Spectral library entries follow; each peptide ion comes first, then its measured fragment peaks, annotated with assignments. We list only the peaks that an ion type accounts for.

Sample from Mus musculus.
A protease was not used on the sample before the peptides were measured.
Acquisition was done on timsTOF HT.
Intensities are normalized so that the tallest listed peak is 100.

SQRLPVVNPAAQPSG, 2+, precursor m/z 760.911
260.1224 100 y3
368.1901 17 internal PAAQ
370.1699 19 y4-18
388.1826 28 y4
439.2503 12 b8-17^2
442.1917 29 y5-17
485.2815 24 b4
496.2932 20 b9^2
531.8029 12 b10^2
567.3221 44 b11^2
627.3118 46 y7
631.3533 91 b12^2
681.4045 18 b6
752.4084 26 p-17^2
780.4712 56 b7
894.5214 41 b8
895.5203 42 b8 M+1
1133.6466 18 b11
1261.6826 24 b12
Confidence in the match: high, 99%

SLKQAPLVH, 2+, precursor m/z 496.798
255.1434 34 y2
297.1570 13 internal QAP
329.2156 13 b3
381.2481 27 internal APLV
396.7362 57 y7^2
439.2616 23 b4-18
457.2766 69 b4
465.2816 100 y4
510.3062 17 b5-18
528.3179 50 b5
536.3288 84 y5
647.3536 13 y6-17
664.3749 53 y6
792.4798 30 y7
Confidence in the match: high, 99%

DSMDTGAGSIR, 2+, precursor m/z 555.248
432.2542 39 y4
445.2138 15 y9-18^2
445.7083 11 y9-17^2
454.2184 12 y9^2
503.2969 21 y5
550.1849 22 b5
560.3159 59 y6
607.2126 11 b6
661.3647 77 y7
758.3799 18 y8-18
776.3891 100 y8
907.4357 12 y9
Confidence in the match: high, 99%

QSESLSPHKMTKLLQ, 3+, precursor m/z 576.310
415.1463 6 b4-17
461.5959 4 y12^3
488.7513 4 b9-18^2
499.7926 19 y8^2
548.3234 23 y9^2
570.3072 74 p-18^3
570.6399 100 p-17^3
591.8396 25 y10^2
602.3873 7 y5
614.2790 7 b6-18
648.3794 21 y11^2
691.8949 21 y12^2
692.3972 21 y12^2 M+1
733.4328 6 y6
747.9100 8 y13-17^2
756.4175 7 y13^2
791.4185 4 y14-17^2
799.9308 15 y14^2
861.5245 4 y7
Confidence in the match: high, 99%